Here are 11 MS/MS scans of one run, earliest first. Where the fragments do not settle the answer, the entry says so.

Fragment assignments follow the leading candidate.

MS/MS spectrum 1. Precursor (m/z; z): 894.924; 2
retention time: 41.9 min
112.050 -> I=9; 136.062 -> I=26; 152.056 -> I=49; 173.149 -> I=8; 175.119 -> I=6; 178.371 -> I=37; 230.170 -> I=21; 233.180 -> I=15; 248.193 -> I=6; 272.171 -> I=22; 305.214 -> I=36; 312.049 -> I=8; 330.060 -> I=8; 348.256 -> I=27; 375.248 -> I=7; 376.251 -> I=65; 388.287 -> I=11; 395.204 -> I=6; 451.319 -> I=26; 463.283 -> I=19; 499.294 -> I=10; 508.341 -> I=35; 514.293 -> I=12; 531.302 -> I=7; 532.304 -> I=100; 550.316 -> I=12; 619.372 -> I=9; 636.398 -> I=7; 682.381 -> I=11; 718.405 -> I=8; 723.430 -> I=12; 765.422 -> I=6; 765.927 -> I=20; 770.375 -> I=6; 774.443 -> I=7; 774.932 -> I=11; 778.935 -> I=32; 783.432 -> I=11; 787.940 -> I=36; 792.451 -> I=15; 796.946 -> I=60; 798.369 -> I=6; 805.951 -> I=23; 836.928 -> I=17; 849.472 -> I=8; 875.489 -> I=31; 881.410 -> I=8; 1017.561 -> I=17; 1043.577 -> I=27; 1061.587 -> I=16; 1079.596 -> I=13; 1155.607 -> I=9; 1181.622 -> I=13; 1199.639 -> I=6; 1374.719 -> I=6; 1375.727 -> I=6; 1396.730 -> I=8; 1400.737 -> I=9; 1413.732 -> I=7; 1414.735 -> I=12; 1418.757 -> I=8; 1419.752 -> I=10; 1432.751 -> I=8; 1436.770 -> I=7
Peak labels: 451.319 y1 +K[+304.2071] | 508.341 y2 +G | 636.398 y3 +Q | 723.430 y4 +S | 376.251 b1 +[+304.2071]-A | 463.283 b2 +S | 798.369 b5 +S[+79.9663]PA | 619.372 y3-NH3 | 792.451 y5-H3PO4 | 1061.587 y8-H3PO4 | 531.302 y8-H3PO4++ | 532.304 b3-H3PO4 | 881.410 b6-H2O | 348.256 a1 | 770.375 a5 | 305.214 intact tag
Best match: [+304.2071]-ASS[+79.9663]PATS[+79.9663]SQGK[+304.2071]
ID confidence: fairly confident, 85%
Also possible: [+304.2071]-ASS[+79.9663]PAT[+79.9663]SSQGK[+304.2071] (doubtful, 10%)
Same sequence; the site is what is uncertain.
Calculated monoisotopic mass: 1787.8353 Da | Share of listed intensity explained: 36% | Species: Mus musculus | Stretches of unproven order: S3-A5, T6-S7

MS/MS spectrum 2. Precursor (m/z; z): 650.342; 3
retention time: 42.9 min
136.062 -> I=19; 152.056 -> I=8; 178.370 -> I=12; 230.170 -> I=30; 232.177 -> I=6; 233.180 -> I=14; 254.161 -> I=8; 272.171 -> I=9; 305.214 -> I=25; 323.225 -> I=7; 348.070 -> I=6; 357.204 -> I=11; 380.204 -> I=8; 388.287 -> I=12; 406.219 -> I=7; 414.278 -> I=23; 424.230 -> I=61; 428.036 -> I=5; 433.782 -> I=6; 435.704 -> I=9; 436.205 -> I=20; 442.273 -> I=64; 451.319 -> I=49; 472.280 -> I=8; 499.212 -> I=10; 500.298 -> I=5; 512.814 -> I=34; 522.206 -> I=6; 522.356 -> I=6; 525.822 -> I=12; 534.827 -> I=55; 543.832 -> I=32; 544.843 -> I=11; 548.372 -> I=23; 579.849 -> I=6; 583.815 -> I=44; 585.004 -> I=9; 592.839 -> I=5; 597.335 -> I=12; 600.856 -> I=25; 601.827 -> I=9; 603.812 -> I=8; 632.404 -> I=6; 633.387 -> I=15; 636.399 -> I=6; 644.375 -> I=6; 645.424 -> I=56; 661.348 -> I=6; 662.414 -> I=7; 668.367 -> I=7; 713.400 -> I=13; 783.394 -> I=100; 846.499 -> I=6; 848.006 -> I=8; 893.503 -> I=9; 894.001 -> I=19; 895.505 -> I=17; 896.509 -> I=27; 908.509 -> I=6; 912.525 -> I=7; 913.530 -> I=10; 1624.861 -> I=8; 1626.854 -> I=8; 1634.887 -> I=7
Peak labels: 451.319 y1 +K[+304.2071] | 548.372 y2 +P | 645.424 y3 +P | 583.815 y7++ | 442.273 b1 +[+304.2071]-H | 668.367 b3 +PE | 783.394 b4 +D | 534.827 y7-H3PO4++ | 603.812 b8-H3PO4++ | 414.278 a1 | 522.206 internal-PRTS[+79.9663] | 305.214 intact tag
Best match: [+304.2071]-HPEDPRTS[+79.9663]PPK[+304.2071]
ID confidence: fairly confident, 90%
Also possible: [+304.2071]-HPEDPRT[+79.9663]SPPK[+304.2071] (doubtful, 10%)
Same sequence; the site is what is uncertain.
Calculated monoisotopic mass: 1948.0065 Da | Share of listed intensity explained: 42% | Species: Mus musculus | Stretches of unproven order: P2-E3, P5-S8

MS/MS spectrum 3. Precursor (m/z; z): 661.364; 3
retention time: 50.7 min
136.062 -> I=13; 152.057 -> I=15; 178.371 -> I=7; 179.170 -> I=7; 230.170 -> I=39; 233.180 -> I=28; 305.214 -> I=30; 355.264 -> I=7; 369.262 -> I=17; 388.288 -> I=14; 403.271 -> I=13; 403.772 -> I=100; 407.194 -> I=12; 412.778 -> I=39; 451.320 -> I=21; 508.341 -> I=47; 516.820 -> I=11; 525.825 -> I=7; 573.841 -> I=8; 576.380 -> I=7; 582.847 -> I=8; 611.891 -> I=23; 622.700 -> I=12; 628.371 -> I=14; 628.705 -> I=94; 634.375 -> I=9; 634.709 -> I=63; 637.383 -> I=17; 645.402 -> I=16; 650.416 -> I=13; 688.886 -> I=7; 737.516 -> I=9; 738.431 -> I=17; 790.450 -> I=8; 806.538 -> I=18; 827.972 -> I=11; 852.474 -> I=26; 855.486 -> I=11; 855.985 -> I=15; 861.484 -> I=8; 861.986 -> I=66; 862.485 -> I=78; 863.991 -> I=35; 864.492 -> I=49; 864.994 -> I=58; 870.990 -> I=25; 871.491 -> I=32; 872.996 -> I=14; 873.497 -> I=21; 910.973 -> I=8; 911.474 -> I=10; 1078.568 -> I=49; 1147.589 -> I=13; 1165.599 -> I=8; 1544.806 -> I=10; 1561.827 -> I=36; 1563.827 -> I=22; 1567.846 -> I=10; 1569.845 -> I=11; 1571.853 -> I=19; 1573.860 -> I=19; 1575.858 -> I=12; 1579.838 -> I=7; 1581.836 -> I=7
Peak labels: 451.320 y1 +K[+304.2071] | 508.341 y2 +G | 637.383 y3 +E | 738.431 y4 +T | 852.474 y5 +N | 1078.568 y7 +PE | 737.516 b1 +[+304.2071]-K[+304.2071] | 369.262 b1++ | 1147.589 y8-H3PO4 | 806.538 b2-H3PO4 | 403.772 b2-H3PO4++ | 516.820 b4-H3PO4++ | 573.841 b5-H3PO4++ | 688.886 b7-H3PO4++ | 628.705 parent-H3PO4+++ | 305.214 intact tag
Best match: [+304.2071]-K[+304.2071]S[+79.9663]PENTEGK[+304.2071]
ID confidence: confident, 99%
Also possible: nothing close
Calculated monoisotopic mass: 1981.0703 Da | Share of listed intensity explained: 33% | Species: Mus musculus | Stretches of unproven order: P3-E4

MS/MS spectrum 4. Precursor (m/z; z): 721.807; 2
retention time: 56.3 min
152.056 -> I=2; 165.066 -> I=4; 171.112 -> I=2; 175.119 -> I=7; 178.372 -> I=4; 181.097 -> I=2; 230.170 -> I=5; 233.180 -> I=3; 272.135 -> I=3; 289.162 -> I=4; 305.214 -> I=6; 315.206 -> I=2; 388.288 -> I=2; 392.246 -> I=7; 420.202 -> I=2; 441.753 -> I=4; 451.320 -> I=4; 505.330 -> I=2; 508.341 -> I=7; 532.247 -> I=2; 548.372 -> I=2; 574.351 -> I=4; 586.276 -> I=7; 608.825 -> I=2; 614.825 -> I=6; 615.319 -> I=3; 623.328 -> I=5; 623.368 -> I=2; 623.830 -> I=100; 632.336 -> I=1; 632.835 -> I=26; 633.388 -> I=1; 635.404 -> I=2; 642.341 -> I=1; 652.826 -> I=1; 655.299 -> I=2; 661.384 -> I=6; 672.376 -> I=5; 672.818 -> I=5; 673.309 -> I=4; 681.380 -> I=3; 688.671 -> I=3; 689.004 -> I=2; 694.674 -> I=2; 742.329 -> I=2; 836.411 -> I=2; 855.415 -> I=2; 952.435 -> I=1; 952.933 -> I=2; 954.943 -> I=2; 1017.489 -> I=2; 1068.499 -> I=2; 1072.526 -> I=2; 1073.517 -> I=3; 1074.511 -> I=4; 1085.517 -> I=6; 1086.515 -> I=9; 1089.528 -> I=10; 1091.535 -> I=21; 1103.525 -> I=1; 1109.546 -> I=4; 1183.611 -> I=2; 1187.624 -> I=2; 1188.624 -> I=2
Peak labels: 175.119 y1 +R | 289.162 y2 +N | 420.202 y3 +M | 392.246 b1 +[+304.2071]-S | 505.330 b2 +I | 272.135 y2-NH3 | 586.276 y5-H3PO4 | 673.309 y6-H3PO4 | 574.351 b3-H3PO4 | 661.384 b4-H3PO4 | 672.818 parent-H3PO4++ | 305.214 intact tag
Best match: [+304.2071]-SIS[+79.9663]SPS[+79.9663]MNR
ID confidence: fairly confident, 85%
Also possible: nothing close
Calculated monoisotopic mass: 1441.5998 Da | Share of listed intensity explained: 16% | Species: Mus musculus | Stretches of unproven order: S3-S6

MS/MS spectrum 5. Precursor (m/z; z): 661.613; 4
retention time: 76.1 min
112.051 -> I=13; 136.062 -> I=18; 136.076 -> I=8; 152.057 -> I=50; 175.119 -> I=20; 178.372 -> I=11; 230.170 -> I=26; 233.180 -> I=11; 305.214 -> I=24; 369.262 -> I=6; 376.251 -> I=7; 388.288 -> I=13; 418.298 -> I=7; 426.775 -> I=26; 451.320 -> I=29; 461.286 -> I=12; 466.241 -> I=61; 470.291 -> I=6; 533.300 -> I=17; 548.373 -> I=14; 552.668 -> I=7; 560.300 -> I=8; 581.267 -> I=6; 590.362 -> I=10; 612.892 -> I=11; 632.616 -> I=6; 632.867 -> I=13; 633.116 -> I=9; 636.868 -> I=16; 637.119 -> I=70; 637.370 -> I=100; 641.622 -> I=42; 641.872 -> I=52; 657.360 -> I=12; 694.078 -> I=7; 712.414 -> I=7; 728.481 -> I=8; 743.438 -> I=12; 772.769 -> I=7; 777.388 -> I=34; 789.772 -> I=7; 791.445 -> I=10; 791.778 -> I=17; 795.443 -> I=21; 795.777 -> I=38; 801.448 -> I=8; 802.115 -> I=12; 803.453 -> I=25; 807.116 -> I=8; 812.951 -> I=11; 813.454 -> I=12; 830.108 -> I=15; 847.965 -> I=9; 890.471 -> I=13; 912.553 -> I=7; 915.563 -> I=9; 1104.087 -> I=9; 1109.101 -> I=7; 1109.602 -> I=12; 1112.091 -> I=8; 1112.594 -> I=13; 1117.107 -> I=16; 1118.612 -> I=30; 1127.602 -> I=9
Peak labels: 175.119 y1 +R | 466.241 y3 +QY | 581.267 y4 +D | 777.388 y6 +PV | 890.471 y7 +L | 712.414 y9++ +TK[+304.2071] | 812.951 y11++ +SN | 369.262 b1++ +[+304.2071]-K[+304.2071] | 426.775 b2++ +D | 461.286 b3-H3PO4++ | 637.119 parent-H3PO4++++ | 657.360 parent-NH3++++ | 136.076 imm. Y | 305.214 intact tag | 637.370 parent-H3PO4++++ isotope | 813.454 y11++ isotope
Best match: [+304.2071]-K[+304.2071]DS[+79.9663]SNTK[+304.2071]LPVDQYR
ID confidence: fairly confident, 90%
Also possible: [+304.2071]-K[+304.2071]DSS[+79.9663]NTK[+304.2071]LPVDQYR (doubtful, 5%)
Same sequence; the site is what is uncertain.
Calculated monoisotopic mass: 2642.4251 Da | Share of listed intensity explained: 37% | Species: Mus musculus | Stretches of unproven order: S4-N5, T6-K7, P9-V10, Q12-Y13

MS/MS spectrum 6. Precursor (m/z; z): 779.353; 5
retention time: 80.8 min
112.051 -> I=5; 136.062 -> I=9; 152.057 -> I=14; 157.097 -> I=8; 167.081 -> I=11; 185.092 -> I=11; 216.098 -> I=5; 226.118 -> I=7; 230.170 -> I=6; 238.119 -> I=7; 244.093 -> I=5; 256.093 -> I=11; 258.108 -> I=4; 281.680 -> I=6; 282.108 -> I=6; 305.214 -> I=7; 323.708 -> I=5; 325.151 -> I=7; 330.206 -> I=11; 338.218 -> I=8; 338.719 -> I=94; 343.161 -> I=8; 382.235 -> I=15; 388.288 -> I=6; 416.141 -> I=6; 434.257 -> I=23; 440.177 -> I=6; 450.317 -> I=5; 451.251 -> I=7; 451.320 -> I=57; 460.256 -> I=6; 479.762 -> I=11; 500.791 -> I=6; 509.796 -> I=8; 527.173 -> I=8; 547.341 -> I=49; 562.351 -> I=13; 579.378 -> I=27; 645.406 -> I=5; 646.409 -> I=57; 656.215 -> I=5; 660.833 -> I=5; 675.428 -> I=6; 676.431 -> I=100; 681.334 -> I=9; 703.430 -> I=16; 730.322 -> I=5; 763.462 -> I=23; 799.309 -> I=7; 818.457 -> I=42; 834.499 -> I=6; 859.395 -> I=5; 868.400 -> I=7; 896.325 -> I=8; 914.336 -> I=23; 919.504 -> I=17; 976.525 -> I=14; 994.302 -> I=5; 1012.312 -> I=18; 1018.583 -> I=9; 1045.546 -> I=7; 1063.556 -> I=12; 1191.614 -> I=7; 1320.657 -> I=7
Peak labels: 451.320 y1 +K[+304.2071] | 579.378 y2 +Q | 676.431 y3 +P | 338.719 y3++ | 763.462 y4 +S | 382.235 y4++ | 834.499 y5 +A | 1018.583 y7 +PS | 509.796 y7++ | 434.257 b1 +[+304.2071]-E | 547.341 b2 +L | 646.409 b3 +V | 703.430 b4 +G | 818.457 b5 +D | 919.504 b6 +T | 976.525 b7 +G | 1063.556 b8 +S | 1191.614 b9 +Q | 1320.657 b10 +E | 562.351 y2-NH3 | 281.680 y2-NH3++ | 330.206 y3-NH3++ | 500.791 y7-H2O++ | 1045.546 b8-H2O | 157.097 internal-VG | 167.081 internal-PS-H2O | 185.092 internal-PS | 216.098 internal-SQ | 226.118 internal-QP | 244.093 internal-NE | 258.108 internal-QE | 343.161 internal-PSAS | 416.141 internal-EGDN | 305.214 intact tag
Best match: [+304.2071]-ELVGDTGSQEGDNEQPS[+79.9663]GSETEEDPSASPQK[+304.2071]
ID confidence: tentative, 40%
Also possible: [+304.2071]-ELVGDTGSQEGDNEQPSGS[+79.9663]ETEEDPSASPQK[+304.2071] (tentative, 40%); [+304.2071]-ELVGDTGSQEGDNEQPSGSET[+79.9663]EEDPSASPQK[+304.2071] (doubtful, 15%)
Same sequence; the site is what is uncertain.
Species: Mus musculus

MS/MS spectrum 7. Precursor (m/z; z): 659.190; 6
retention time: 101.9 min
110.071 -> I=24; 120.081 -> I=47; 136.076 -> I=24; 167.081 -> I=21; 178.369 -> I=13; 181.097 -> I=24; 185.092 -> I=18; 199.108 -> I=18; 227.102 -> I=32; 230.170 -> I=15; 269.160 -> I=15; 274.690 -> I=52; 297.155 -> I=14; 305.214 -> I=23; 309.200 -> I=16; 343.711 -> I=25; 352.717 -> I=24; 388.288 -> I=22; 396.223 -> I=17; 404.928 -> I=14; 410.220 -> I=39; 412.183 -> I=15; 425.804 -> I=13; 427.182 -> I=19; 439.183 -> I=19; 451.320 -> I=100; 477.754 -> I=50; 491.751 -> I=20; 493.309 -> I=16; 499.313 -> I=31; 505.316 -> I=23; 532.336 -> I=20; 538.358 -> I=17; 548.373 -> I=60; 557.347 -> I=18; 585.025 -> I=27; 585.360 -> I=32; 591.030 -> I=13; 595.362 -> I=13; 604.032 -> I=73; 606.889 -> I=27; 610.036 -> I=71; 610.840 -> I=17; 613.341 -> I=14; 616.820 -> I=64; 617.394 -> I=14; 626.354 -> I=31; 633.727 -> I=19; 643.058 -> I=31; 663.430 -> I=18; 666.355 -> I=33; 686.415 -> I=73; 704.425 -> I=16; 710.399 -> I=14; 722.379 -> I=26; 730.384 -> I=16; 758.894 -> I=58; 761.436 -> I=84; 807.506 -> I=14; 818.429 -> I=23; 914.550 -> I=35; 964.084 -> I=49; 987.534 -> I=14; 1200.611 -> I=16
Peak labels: 451.320 y1 +K[+304.2071] | 548.373 y2 +P | 274.690 y2++ | 425.804 b2++ +[+304.2071]-K[+304.2071]L | 538.358 b4++ +PQ | 606.889 b5++ +H | 404.928 b5+++ | 663.430 b6++ +L | 505.316 b8+++ +ST | 557.347 b10+++ +VG | 591.030 b11+++ +T | 914.550 b12++ +G | 610.036 b12+++ | 964.084 b13++ +V | 643.058 b13+++ | 704.425 b15+++ +PS | 617.394 y3-H3PO4 | 309.200 y3-H3PO4++ | 352.717 y4-H3PO4++ | 297.155 internal-PAQ | 412.183 internal-PAQD | 427.182 internal-PEAE | 110.071 imm. H | 305.214 intact tag
Best match: [+304.2071]-K[+304.2071]LPQHLSTVGTGVPSPAQDSPEAELSS[+79.9663]PK[+304.2071]
ID confidence: confident, 98%
Also possible: nothing close
Calculated monoisotopic mass: 3949.1019 Da | Share of listed intensity explained: 38% | Species: Mus musculus | Stretches of unproven order: K1-L2, P3-Q4, S7-T8, V9-G10, P14-S15, P16-S27

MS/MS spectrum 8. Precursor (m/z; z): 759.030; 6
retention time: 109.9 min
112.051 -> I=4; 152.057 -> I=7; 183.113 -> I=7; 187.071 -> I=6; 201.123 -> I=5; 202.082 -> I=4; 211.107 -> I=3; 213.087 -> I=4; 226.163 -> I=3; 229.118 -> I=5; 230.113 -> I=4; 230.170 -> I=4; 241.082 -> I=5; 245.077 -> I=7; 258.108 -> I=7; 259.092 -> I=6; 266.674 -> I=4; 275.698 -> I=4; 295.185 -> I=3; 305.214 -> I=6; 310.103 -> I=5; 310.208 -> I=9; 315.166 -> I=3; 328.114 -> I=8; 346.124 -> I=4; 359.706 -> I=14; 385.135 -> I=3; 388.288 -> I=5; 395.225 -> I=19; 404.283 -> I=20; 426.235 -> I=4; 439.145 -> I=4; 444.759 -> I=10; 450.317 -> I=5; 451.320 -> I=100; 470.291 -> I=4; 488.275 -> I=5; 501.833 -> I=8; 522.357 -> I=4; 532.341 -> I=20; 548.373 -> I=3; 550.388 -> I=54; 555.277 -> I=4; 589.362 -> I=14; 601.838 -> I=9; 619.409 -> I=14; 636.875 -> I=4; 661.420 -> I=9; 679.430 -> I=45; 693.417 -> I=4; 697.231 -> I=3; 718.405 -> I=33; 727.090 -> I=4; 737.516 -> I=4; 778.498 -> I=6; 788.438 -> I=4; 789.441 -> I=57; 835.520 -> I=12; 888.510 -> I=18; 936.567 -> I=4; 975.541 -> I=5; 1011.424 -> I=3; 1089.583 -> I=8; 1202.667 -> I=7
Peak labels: 451.320 y1 +K[+304.2071] | 226.163 y1++ | 550.388 y2 +V | 275.698 y2++ | 679.430 y3 +E | 778.498 y4 +V | 835.520 y5 +G | 936.567 y6 +T | 404.283 b1 +[+304.2071]-V | 532.341 b2 +Q | 589.362 b3 +G | 718.405 b4 +E | 789.441 b5 +A | 888.510 b6 +V | 975.541 b7 +S | 1089.583 b8 +N | 1202.667 b9 +I | 661.420 y3-H2O | 183.113 internal-TV-H2O | 187.071 internal-GE | 201.123 internal-TV | 202.082 internal-SN | 211.107 internal-EV-H2O | 229.118 internal-EV | 230.113 internal-TQ | 241.082 internal-EE-H2O | 245.077 internal-DE | 258.108 internal-QE | 259.092 internal-EE | 315.166 internal-SNI | 328.114 internal-EES-H2O | 346.124 internal-EES | 426.235 internal-PTVQ | 555.277 internal-PTVQE | 305.214 intact tag
Best match: [+304.2071]-VQGEAVSNIQENTQT[+79.9663]PTVQEESEEEEVDETGVEVK[+304.2071]
ID confidence: tentative, 45%
Also possible: [+304.2071]-VQGEAVSNIQENTQTPTVQEES[+79.9663]EEEEVDETGVEVK[+304.2071] (doubtful, 20%); [+304.2071]-VQGEAVSNIQENT[+79.9663]QTPTVQEESEEEEVDETGVEVK[+304.2071] (doubtful, 10%); [+304.2071]-VQGEAVSNIQENTQTPT[+79.9663]VQEESEEEEVDETGVEVK[+304.2071] (doubtful, 10%)
Same sequence; the site is what is uncertain.
Species: Mus musculus

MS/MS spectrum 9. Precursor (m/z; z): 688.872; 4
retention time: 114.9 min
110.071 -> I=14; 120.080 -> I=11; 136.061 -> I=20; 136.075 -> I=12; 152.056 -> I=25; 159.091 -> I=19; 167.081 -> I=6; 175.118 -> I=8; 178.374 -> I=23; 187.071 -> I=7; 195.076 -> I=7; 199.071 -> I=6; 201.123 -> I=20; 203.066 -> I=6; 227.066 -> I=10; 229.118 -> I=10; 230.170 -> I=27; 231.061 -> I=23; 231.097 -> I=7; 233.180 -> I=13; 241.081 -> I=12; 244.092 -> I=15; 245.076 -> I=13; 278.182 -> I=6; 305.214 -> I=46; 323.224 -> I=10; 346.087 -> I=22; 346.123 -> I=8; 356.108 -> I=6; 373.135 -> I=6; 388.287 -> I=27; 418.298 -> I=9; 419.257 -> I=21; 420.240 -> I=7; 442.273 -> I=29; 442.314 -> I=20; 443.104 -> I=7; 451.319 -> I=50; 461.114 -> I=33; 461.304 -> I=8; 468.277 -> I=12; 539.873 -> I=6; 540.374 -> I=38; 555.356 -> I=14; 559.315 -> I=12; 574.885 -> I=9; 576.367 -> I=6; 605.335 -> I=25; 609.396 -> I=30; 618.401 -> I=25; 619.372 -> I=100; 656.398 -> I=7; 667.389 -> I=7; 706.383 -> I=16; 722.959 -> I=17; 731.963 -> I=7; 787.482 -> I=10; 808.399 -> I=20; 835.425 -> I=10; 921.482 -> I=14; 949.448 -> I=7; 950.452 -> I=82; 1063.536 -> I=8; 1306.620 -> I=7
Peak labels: 451.319 y1 +K[+304.2071] | 442.314 y2++ +K[+304.2071] | 540.374 y4++ +PV | 667.389 y6++ +SS[+79.9663] | 419.257 b1 +[+304.2071]-N | 605.335 b2 +W | 706.383 b3 +T | 835.425 b4 +E | 950.452 b5 +D | 1063.536 b6 +I | 1306.620 b9 +EGG | 574.885 y5-H3PO4++ | 618.401 y6-H3PO4++ | 731.963 y9-H3PO4++ | 244.092 internal-EGG | 346.123 internal-TED | 159.091 imm. W | 305.214 intact tag
Best match: [+304.2071]-NWTEDIEGGISS[+79.9663]PVK[+304.2071]K[+304.2071]
ID confidence: confident, 98%
Also possible: nothing close
Calculated monoisotopic mass: 2751.4666 Da | Share of listed intensity explained: 37% | Species: Mus musculus | Stretches of unproven order: E7-G9, S11-S12, P13-V14

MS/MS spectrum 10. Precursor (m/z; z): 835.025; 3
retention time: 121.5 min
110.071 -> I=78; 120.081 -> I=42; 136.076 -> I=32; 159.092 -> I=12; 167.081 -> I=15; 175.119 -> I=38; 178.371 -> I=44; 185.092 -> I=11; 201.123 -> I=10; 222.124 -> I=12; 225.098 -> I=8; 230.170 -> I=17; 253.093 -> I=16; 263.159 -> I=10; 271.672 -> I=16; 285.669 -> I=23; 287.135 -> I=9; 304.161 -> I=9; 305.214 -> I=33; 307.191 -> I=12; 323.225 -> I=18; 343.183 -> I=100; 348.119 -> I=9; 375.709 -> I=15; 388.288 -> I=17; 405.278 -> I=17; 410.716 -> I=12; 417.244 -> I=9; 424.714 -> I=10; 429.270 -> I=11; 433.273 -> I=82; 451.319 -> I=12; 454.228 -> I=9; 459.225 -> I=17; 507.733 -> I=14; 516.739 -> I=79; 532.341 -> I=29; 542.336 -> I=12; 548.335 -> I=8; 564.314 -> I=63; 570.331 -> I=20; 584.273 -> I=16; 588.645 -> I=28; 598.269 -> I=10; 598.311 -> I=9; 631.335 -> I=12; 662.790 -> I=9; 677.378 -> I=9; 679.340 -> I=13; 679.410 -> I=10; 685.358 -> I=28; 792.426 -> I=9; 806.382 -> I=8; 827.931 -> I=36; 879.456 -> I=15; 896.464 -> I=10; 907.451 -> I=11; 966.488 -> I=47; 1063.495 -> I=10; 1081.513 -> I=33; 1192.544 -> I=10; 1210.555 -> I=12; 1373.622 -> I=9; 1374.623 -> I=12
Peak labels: 175.119 y1 +R | 304.161 y2 +E | 417.244 y3 +L | 564.314 y4 +F | 679.340 y5 +D | 792.426 y6 +L | 879.456 y7 +S | 966.488 y8 +S | 1081.513 y9 +D | 1210.555 y10 +E | 1373.622 y11 +Y | 433.273 b1 +[+304.2071]-Q | 570.331 b2 +H | 285.669 b2++ | 685.358 b3 +D | 343.183 b3++ | 424.714 b4++ +Y | 287.135 y2-NH3 | 1063.495 y9-H2O | 1192.544 y10-H2O | 459.225 b5-H3PO4++ | 516.739 b6-H3PO4++ | 598.269 b7-H3PO4++ | 662.790 b8-H3PO4++ | 405.278 a1 | 542.336 a2 | 201.123 internal-SL | 225.098 internal-HD-CO | 253.093 internal-HD | 110.071 imm. H | 120.081 imm. F | 136.076 imm. Y | 305.214 intact tag | 1374.623 y11 isotope
Best match: [+304.2071]-QHDYS[+79.9663]DYEDSSLDFLER
ID confidence: confident, 99%
Also possible: nothing close
Calculated monoisotopic mass: 2502.0549 Da | Share of listed intensity explained: 67% | Species: Mus musculus | Stretches of unproven order: S5-D6

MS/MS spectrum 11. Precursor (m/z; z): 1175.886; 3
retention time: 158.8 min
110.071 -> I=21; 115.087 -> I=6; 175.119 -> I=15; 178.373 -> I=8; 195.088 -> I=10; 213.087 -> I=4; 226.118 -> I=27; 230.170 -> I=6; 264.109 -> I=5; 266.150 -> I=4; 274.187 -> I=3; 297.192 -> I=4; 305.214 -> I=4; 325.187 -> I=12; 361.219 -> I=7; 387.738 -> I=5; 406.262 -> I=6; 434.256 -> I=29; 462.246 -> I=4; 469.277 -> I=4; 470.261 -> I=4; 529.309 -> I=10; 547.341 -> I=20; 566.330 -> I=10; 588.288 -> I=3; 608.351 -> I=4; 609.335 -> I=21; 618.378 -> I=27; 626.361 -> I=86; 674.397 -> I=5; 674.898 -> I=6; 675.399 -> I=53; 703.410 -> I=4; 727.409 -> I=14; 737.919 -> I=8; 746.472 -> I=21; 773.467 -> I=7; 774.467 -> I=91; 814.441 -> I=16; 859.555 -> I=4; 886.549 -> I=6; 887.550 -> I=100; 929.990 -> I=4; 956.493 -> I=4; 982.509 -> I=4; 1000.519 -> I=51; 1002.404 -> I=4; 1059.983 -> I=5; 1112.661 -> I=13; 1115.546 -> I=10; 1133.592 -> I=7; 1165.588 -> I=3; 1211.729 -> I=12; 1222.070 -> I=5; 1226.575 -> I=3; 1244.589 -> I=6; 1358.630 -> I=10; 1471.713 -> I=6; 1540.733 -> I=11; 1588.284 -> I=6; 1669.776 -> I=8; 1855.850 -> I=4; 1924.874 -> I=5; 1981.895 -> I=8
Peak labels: 175.119 y1 +R | 274.187 y2 +V | 361.219 y3 +S | 529.309 y5 +PA | 626.361 y6 +P | 727.409 y7 +T | 814.441 y8 +S | 1000.519 y9 +W | 1115.546 y10 +D | 1244.589 y11 +E | 1358.630 y12 +N | 1471.713 y13 +L | 434.256 b1 +[+304.2071]-E | 547.341 b2 +L | 618.378 b3 +A | 675.399 b4 +G | 774.467 b5 +V | 887.550 b6 +L | 1112.661 b8 +PQ | 1211.729 b9 +V | 674.898 b10++ +H | 703.410 b11++ +G | 608.351 y6-H2O | 609.335 y6-NH3 | 982.509 y9-H2O | 1226.575 y11-H2O | 1540.733 y14-H3PO4 | 1669.776 y15-H3PO4 | 1855.850 y16-H3PO4 | 737.919 b12-H3PO4++ | 406.262 a1 | 746.472 a5 | 859.555 a6 | 195.088 internal-HG | 226.118 internal-PQ | 266.150 internal-PPA | 325.187 internal-PQV | 462.246 internal-PQVH | 110.071 imm. H | 305.214 intact tag
Best match: [+304.2071]-ELAGVLPQVHGS[+79.9663]WES[+79.9663]LNEDWSTPPASVR
ID confidence: confident, 99%
Also possible: nothing close
Calculated monoisotopic mass: 3524.6339 Da | Share of listed intensity explained: 86% | Species: Mus musculus | Stretches of unproven order: P7-Q8, S12-S15, P24-A25

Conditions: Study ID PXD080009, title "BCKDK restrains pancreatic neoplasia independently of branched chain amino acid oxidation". The sample was obtained from Mus musculus. Mouse pancreas tissue from a KRAS G12D PanIN model was analysed to study the role of BCKDK and BCKDH complex loss in pancreatic neoplasia. Phosphopeptides were enriched and quantified with TMT 16-plex labelling. Pancreas ground under liquid nitrogen, lysed with SDC, S-trap tryptic digestion, TMTpro 16-plex labelling, Fe-NTA phosphopeptide enrichment, nanoLC Orbitrap Fusion Lumos with FAIMS, DDA hrMS2. Sample conditions: material: pancreas tissue; extract: phosphopeptide enrichment (Fe-NTA). The protease used was trypsin. Acquisition details: instrument Orbitrap Fusion Lumos, fragmentation HCD.